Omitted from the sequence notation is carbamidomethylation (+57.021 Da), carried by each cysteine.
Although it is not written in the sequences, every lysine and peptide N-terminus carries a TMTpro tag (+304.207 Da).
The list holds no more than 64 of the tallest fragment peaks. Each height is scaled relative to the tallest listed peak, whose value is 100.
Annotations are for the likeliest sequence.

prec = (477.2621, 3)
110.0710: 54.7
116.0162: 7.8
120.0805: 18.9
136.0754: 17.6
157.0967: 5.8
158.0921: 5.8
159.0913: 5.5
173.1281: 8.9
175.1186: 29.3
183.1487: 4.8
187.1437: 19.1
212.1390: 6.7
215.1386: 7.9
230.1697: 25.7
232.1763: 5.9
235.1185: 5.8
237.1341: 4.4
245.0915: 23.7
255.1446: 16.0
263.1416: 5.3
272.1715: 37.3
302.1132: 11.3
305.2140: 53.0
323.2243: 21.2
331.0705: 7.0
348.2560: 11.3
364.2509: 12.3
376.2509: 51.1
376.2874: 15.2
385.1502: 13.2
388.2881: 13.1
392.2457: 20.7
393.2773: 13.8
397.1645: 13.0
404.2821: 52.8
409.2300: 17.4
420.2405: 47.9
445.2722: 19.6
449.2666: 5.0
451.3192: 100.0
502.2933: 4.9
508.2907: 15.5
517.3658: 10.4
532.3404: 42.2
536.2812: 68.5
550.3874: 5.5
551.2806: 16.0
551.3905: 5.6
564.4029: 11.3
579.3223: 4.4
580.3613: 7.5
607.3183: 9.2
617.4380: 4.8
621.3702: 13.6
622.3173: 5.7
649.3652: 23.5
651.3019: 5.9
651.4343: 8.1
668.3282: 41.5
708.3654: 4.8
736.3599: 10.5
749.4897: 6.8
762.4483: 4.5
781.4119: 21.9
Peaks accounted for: 175.1186 (y1 +R) | 272.1715 (y2 +P) | 409.2300 (y3 +H) | 668.3282 (y5 +CV) | 781.4119 (y6 +L) | 376.2509 (b1 +A) | 536.2812 (b2 +C) | 649.3652 (b3 +I) | 762.4483 (b4 +L) | 158.0921 (y1-NH3) | 255.1446 (y2-NH3) | 651.3019 (y5-NH3) | 348.2560 (a1) | 621.3702 (a3) | 397.1645 (int. CVH) | 110.0710 (immonium H) | 305.2140 (cleaved tag)
Match: ACILCVHPR (0.99)
Elemental formula: C55[13C]7H105N17[15N]2O15S2; Monoisotopic mass: 1428.7655 Da; Share of listed intensity explained: 40%; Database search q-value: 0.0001; Source protein: Protein RRP5 homolog (Pdcd11, Q6NS46); Residues: 329-337; Residues the ladder does not order: C5-V6

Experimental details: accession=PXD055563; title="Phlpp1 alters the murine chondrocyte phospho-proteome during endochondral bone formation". Species of origin: Mus musculus. Sample conditions: material: chondrocytes; extract: total protein (unenriched); fraction: 12. Digestion protease: trypsin. Acquisition instrument: Orbitrap Fusion Lumos.